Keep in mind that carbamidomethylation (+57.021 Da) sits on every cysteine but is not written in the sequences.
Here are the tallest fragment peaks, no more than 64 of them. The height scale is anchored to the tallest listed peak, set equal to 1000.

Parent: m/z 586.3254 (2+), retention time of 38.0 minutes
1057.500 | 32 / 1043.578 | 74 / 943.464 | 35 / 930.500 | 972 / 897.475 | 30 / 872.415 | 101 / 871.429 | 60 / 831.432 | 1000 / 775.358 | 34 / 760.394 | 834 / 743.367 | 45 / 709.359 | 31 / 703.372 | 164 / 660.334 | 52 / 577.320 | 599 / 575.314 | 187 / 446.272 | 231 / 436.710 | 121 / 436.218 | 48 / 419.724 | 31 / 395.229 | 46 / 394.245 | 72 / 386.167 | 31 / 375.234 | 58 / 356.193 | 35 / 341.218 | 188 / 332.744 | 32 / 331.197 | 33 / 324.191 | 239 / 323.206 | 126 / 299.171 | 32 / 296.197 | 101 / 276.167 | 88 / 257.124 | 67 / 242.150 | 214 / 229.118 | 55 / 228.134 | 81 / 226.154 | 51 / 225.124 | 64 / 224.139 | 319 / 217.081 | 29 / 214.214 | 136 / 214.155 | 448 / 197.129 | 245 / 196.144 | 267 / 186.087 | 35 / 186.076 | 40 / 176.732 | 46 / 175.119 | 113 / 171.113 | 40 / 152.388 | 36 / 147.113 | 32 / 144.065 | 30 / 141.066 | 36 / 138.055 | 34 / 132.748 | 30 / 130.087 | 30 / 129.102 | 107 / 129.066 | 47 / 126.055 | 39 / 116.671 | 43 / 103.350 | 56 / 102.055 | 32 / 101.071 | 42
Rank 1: QLVAGQEAVTR
Conf.: 99%
Modified residues: none; Formula: C49H86N16O17; Theoretical neutral mass: 1170.6357 Da; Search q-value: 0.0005; Precursor neutral mass: 1170.636 Da; Residues whose order the peaks leave open: none
Annotated peaks: 101.07 = a1+; 102.06 = imm. E; 129.07 = int(AG); 171.11 = int(VA); 175.12 = y1+; 186.09 = int(GQ); 214.16 = a2+; 224.14 = b2-H2O+; 225.12 = b2-NH3+; 228.13 = int(VAG); 242.15 = b2+; 257.12 = int(AGQ); 276.17 = y2+; 323.21 = b3-H2O+; 324.19 = b3-NH3+; 341.22 = b3+; 356.19 = int(VAGQ); 375.23 = y3+; 386.17 = int(AGQE); 394.25 = b4-H2O+; 395.23 = b4-NH3+; 446.27 = y4+; 575.31 = y5+; 577.32 = p-H2O++; 703.37 = y6+; 743.37 = y7-NH3+; 760.39 = y7+; 831.43 = y8+; 930.50 = y9+; 1043.58 = y10+

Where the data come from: Proteolysis was carried out with trypsin. What were the spectra measured on? Q Exactive HF.